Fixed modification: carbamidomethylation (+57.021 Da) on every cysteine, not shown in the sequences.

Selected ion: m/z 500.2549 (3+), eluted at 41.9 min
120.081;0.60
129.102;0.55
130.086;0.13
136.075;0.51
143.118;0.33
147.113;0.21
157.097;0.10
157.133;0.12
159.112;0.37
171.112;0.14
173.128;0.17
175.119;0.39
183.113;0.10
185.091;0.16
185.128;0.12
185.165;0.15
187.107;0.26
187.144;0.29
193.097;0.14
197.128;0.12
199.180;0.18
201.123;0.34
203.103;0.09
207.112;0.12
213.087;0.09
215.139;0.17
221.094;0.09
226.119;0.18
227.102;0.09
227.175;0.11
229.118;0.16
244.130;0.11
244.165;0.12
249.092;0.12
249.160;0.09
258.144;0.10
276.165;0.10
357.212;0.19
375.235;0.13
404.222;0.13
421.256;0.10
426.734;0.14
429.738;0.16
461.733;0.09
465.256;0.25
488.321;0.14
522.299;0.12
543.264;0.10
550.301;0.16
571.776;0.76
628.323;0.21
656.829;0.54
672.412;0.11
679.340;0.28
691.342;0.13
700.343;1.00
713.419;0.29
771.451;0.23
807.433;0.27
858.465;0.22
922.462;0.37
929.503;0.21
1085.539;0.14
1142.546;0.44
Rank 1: VSGIGYDKEEVFR
Reliability: 0.99
Chemical formula: C67H103N17O22; Monoisotopic mass: 1497.7464 Da; Precursor mass error: -2.3 ppm; Intensity explained: 58%; Bond coverage: 11 of 12; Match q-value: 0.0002; Protein: Tight junction protein ZO-1 (TJP1, A0A2B4RRX7); Taxon: Stylophora pistillata
Fragment assignments: 120.081 [Imm-F], 136.075 [Imm-Y], 143.118 [internal-GI-CO], 159.112 [a2], 171.112 [internal-GI], 175.119 [y1], 187.107 [b2], 201.123 [internal-EV-CO], 226.119 [b3-H2O], 229.118 [internal-EV], 244.130 [b3], 258.144 [internal-KE], 357.212 [b4], 404.222 [y6++], 421.256 [y3], 461.733 [y7++], 543.264 [y8++], 550.301 [y4], 571.776 [y9++], 628.323 [y10++], 656.829 [y11++], 679.340 [y5], 691.342 [y12-H2O++], 700.343 [y12++], 807.433 [y6], 922.462 [y7], 1142.546 [y9]

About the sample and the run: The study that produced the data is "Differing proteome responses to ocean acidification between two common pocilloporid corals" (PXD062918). The sample analysed here came from Stylophora pistillata. Experimental condition: material: whole body tissue; treatment: seawater pCO2 ~940 ppm; time: 62 days; medium: seawater at 28 C; method: Q Exactive HF, label-free. Digested with trypsin. For these spectra the fragmentation method was HCD.